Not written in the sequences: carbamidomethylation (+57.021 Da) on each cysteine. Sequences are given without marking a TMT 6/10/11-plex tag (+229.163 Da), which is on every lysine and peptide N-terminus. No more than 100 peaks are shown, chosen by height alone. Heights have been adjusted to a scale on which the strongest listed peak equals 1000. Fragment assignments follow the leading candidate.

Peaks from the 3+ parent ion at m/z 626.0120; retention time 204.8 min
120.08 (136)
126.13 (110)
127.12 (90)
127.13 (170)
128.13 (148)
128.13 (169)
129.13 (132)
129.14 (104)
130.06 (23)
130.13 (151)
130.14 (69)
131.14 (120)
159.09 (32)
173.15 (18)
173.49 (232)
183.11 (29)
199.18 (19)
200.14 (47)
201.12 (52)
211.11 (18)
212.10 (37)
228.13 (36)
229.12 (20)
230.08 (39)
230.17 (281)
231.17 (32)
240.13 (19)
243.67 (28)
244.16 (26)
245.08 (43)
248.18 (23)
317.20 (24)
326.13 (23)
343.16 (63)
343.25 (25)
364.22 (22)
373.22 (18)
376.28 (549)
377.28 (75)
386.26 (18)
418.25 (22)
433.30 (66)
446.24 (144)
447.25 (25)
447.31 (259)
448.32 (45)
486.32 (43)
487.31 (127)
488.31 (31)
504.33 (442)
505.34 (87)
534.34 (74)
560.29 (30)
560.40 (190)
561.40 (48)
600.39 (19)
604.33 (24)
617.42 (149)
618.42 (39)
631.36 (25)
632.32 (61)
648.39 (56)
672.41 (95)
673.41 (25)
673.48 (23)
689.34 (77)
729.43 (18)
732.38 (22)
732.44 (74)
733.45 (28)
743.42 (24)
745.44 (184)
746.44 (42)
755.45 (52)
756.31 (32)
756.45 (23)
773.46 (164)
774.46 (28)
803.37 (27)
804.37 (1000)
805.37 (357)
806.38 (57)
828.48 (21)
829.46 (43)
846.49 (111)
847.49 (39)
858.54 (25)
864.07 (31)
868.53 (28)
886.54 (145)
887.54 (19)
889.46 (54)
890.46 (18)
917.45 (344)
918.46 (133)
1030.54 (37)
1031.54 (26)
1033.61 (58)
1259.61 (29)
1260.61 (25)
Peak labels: 804.37 b5; 376.28 y1; 504.33 y2; 805.37 b5 13C; 917.45 b6; 230.17 cleaved tag; 127.13 reporter ion; 128.13 reporter ion; 130.13 reporter ion; 617.42 y3; 128.13 reporter ion; 446.24 b2; 918.46 b6 13C; 129.13 reporter ion; 487.31 y2-NH3; 131.14 reporter ion; 846.49 y5; 126.13 reporter ion; 129.14 reporter ion; 127.12 reporter ion; 505.34 y2 13C; 689.34 b4; 377.28 y1 13C; 732.44 y4; 130.14 reporter ion; 343.16 internal LND; 632.32 b3; 806.38 b5 13C2; 889.46 a6; 201.12 internal DL-CO; 200.14 internal LN-CO; 829.46 y5-NH3; 486.32 y2-H2O; 847.49 y5 13C; 230.08 internal ND; 618.42 y3 13C; 1030.54 b7; 228.13 internal LN; 159.09 Imm-W; 231.17 cleaved tag 13C; 488.31 y2-NH3 13C; 1259.61 b9; 733.45 y4 13C; 244.16 y2-NH3 2+; 1031.54 b7 13C; 447.25 b2 13C; 1260.61 b9 13C; 604.33 a3; 317.20 b1; 418.25 a2; 828.48 y5-H2O; 229.12 internal DL; 600.39 y3-NH3; 890.46 a6 13C
Peptide candidates:
1. SEWGDLLNDLQK (99%)
Formula: C78[13C]8H136N18[15N]2O26
Matched intensity: 71%
Observed mass: 1875.014 Da
Further peaks fit a co-eluting peptide: LTLDTIFVPNTGK/3 at m/z 626.38, with 433.30 y2; 534.34 y3; 648.39 y4; 672.41 b4; 745.44 y5; 773.46 b5; 886.54 b6; 1033.61 b7

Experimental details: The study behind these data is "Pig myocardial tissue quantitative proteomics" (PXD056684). The material is from Sus scrofa domesticus. Sample conditions: strain: Large White; material: myocardial tissue. enzyme=trypsin. Spectra were acquired by HCD fragmentation; the instrument was Orbitrap Fusion.